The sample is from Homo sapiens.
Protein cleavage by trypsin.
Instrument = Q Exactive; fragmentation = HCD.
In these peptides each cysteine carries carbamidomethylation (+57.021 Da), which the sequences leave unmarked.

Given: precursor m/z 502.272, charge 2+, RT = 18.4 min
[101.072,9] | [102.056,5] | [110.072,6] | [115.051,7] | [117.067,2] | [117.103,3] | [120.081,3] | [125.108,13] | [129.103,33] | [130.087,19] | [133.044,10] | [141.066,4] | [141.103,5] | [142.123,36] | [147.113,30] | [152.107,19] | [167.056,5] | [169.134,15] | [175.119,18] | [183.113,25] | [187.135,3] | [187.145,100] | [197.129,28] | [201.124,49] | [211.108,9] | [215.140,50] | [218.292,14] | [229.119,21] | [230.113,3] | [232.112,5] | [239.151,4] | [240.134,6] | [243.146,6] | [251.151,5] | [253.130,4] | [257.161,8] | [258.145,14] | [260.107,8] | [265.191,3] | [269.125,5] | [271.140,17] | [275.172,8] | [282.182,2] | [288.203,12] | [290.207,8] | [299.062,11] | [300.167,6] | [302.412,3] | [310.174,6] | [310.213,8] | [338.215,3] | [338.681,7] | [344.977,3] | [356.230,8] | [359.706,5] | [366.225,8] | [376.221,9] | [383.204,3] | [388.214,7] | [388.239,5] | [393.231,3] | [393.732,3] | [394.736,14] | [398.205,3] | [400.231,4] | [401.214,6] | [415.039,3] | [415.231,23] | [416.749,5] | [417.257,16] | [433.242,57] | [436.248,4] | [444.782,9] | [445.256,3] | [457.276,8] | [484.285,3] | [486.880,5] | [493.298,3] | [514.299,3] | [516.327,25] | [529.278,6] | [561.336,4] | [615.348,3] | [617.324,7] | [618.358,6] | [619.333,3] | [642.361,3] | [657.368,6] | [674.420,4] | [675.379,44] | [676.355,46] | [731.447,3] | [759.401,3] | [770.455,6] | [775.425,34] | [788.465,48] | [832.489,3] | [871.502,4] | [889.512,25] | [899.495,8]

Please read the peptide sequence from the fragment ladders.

The precursor ion at m/z 502.272 carries charge 2+, so its neutral mass is 1002.529 Da.

The y-ion series, read from the C-terminus, with a start of 19.018 (water plus a proton):
y1 175.119: +156.101 = R
y ion 417.257: +242.138 = a gap (could be E + L/I, or K + N, in either order)
y ion 516.327: +99.070 = V
y ion 676.355: +160.028 = C(+57.02)
y ion 775.425: +99.070 = V
Whole peptide (MH+) minus the last y ion: 228.11 = a gap (could be D + L/I, or E + V, or M + P, in either order)

Result: {228.11}VCV{242.138}R, incomplete where a mass is shown.

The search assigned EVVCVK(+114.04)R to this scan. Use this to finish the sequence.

EV accounts for the 228.11 gap (calc. 228.111).
K(+114.04) accounts for the 242.138 gap (calc. 242.138).
Calculated mass 1002.528 Da; observed 1002.529 Da.

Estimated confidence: 95%
Ions assigned:
| m/z | ion |
|---|---|
| 175.119 | y1 |
| 417.257 | y2 |
| 516.327 | y3 |
| 676.355 | y4 |
| 338.681 | y4++ |
| 775.425 | y5 |
| 388.214 | y5++ |
| 229.119 | b2 |
| 400.231 | y2-NH3 |
| 211.108 | b2-H2O |
| 310.174 | b3-H2O |
| 102.056 | a1 |
| 201.124 | a2 |
| 133.044 | imm C(cam) |